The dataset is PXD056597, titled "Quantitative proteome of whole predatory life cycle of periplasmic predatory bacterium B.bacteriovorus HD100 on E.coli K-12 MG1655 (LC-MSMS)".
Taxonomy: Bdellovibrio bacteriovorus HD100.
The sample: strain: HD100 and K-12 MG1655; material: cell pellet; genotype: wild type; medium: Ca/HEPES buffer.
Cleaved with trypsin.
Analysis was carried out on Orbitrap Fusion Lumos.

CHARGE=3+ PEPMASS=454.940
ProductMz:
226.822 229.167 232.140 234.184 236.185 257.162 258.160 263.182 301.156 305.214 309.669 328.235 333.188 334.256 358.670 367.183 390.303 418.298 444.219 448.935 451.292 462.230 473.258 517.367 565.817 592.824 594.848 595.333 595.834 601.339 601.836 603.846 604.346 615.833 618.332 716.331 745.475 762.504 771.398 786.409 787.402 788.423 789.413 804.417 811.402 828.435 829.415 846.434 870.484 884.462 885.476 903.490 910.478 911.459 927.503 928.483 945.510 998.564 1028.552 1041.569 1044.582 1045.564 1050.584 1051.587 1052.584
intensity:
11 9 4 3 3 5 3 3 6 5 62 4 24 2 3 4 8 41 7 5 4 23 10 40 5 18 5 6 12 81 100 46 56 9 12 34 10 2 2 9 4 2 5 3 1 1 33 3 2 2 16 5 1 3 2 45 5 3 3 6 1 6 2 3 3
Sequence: (tmtpro)-IVIDRETGR
Estimated confidence: firm, 99%
Mods: a TMTpro tag on the N-terminus; Molecular formula: C52[13C]7H104N16[15N]2O18; Bond coverage: 8 of 8; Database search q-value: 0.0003; Taxon: Bdellovibrio bacteriovorus
Labelled peaks: y5++ (309.67); y8-NH3+ (928.48); b1+ (418.30); b2+ (517.37); y6-NH3+ (716.33); y7-NH3+ (829.42); y3+ (333.19); y4+ (462.23); y5+ (618.33); b4+ (745.48); y8++ (473.26); a1+ (390.30); y4-H2O+ (444.22); y5-NH3++ (301.16); parent-H2O+++ (448.94); y8+ (945.51); intact tag (305.21); b8++ (594.85); b5++ (451.29); y6++ (367.18); y2+ (232.14); y6-NH3++ (358.67); y7+ (846.43); y8-H2O+ (927.50); y7-H2O+ (828.44)